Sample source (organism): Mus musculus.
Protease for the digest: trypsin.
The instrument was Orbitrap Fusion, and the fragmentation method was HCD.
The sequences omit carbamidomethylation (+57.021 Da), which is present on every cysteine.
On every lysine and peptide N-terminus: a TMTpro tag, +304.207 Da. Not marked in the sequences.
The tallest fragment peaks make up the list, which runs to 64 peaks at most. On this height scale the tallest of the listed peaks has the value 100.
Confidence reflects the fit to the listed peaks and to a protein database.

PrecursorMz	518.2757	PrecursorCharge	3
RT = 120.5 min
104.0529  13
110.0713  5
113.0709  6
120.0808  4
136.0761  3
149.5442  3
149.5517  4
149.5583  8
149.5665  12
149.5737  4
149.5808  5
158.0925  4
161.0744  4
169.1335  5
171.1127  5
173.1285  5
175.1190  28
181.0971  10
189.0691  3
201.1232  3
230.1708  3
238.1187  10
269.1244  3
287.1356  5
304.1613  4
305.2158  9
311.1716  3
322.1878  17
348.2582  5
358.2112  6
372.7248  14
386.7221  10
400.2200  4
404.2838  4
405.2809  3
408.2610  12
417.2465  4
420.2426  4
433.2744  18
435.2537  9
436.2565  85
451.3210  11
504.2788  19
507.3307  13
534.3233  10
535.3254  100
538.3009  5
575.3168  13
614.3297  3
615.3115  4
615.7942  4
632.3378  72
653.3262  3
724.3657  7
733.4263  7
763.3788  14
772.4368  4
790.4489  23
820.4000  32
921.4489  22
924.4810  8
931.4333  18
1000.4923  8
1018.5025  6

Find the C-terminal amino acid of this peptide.
That is arginine (R).

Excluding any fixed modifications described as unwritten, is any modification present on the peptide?
No.

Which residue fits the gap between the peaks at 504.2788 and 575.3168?
Peak-to-peak difference 71.0380; matches alanine (A), residue mass 71.0371.

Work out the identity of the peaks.
imm M: 104.0529
y1-17: 158.0925
internal-GM-28: 161.0744
internal-SL-28: 173.1285
y1: 175.1190
internal-GM: 189.0691
internal-SL: 201.1232
y2-17: 287.1356
y2: 304.1613
cleaved tag: 305.2158
y3-17: 400.2200
a1: 408.2610
y3: 417.2465
b1: 436.2565
y4: 504.2788
a2: 507.3307
b2: 535.3254
y5: 575.3168
y6-18: 614.3297
y6-17: 615.3115
y6: 632.3378
b4: 733.4263
y7: 763.3788
b5-18: 772.4368
b5: 790.4489
y8: 820.4000
y9: 921.4489
y10-18: 1000.4923
y10: 1018.5025

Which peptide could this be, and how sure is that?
{"MVPTGMGASLER": 0.99}

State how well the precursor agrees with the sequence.
The calculated value is m/z 518.2764, and the resulting error is -1.4 ppm.

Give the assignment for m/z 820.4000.
m/z 820.4000 represents y8, namely the last 8 residues (GMGASLER), charge 1+.